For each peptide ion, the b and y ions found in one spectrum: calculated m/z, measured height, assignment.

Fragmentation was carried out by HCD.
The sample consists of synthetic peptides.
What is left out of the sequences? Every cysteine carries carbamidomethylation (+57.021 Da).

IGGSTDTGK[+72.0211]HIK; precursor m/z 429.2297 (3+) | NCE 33
147.113 61 y1
171.113 24 b2
228.134 16 b3
260.197 21 y2
327.700 5 y5++
378.224 27 y6++
397.256 64 y3
435.738 12 y7++
486.261 29 y8++
586.799 8 y11++
597.372 21 y4
654.393 91 y5
755.441 96 y6
870.468 100 y7
971.516 34 y8
1058.548 6 y9

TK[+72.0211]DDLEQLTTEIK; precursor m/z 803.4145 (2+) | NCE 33
147.113 50 y1
260.197 42 y2
302.171 100 b2
389.239 11 y3
417.198 44 b3
490.287 42 y4
532.225 37 b4
591.335 58 y5
704.419 20 y6
774.352 7 b6
832.477 21 y7
961.520 32 y8
1074.604 10 y9
1189.631 13 y10
1304.658 37 y11

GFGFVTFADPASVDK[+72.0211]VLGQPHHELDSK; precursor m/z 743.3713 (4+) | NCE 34
147.113 14 y1
205.097 36 b2
234.145 63 y2
262.119 43 b3
349.172 14 y3
409.187 19 b4
433.212 5 y7++
462.256 13 y4
481.738 17 y8++
508.255 17 b5
545.767 3 y9++
574.278 32 y10++
591.298 20 y5
609.303 7 b6
630.820 46 y11++
677.016 18 y18+++
680.354 36 y12++
728.357 42 y6
756.372 8 b7
780.412 23 y13++
837.926 43 y14++
865.416 10 y7
887.460 14 y15++
930.976 21 y16++
942.436 22 b9
962.469 100 y8
966.495 11 y17++
1015.021 45 y18++
1072.535 13 y19++
1108.053 9 y20++
1110.526 6 b11
1147.549 51 y10
1197.557 7 b12
1260.633 45 y11
1359.702 19 y12
1411.653 4 b14
1412.682 5 b26++
1559.818 3 y13
1674.845 8 y14
1773.913 3 y15